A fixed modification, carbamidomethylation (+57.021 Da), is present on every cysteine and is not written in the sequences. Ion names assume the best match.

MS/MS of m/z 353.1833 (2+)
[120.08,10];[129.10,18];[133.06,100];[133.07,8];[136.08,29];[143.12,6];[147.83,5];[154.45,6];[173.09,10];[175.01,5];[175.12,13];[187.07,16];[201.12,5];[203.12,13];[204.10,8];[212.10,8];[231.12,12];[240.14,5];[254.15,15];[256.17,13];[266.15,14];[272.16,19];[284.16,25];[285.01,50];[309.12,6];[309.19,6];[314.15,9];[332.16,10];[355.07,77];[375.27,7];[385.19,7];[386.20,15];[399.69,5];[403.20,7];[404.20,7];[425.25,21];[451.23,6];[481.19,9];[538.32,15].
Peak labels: y(1) +N 133.06, y(2) +A 204.10, b(2) +MV 231.12, b(3) +T 332.16, b(4) +A 403.20, y(2)-NH3 187.07, b(3)-H2O 314.15, b(4)-H2O 385.19, a(2) 203.12, int(VTA-H2O) 254.15, int(VTA) 272.16
Best hit: MVTAVAN (prob. 0.98)
Modifications: none | Elemental formula: C29H52N8O10S | Monoisotopic mass: 704.3527 Da | Mass error: -0.9 ppm | Matched intensity: 35% | Cleavages seen: 5 of 6 | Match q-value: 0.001 | From protein: Propionyl CoA carboxylase beta subunit (lpg1827, Q5ZUH1) | Organism: Legionella pneumophila | Termini: one end was not made by the enzyme | Order not fixed by the main ion series: M1-V2

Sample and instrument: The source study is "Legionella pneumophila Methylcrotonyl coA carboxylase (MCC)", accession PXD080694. The study covers Legionella pneumophila subsp. pneumophila and Legionella pneumophila subsp. pneumophila str. Philadelphia 1. The sample: strain: Philadelphia 1 (ATCC 33152); extract: StrepXT affinity purification, SDS-PAGE gel band. Cleavage enzyme: trypsin. Acquisition was done on Orbitrap Exploris 240.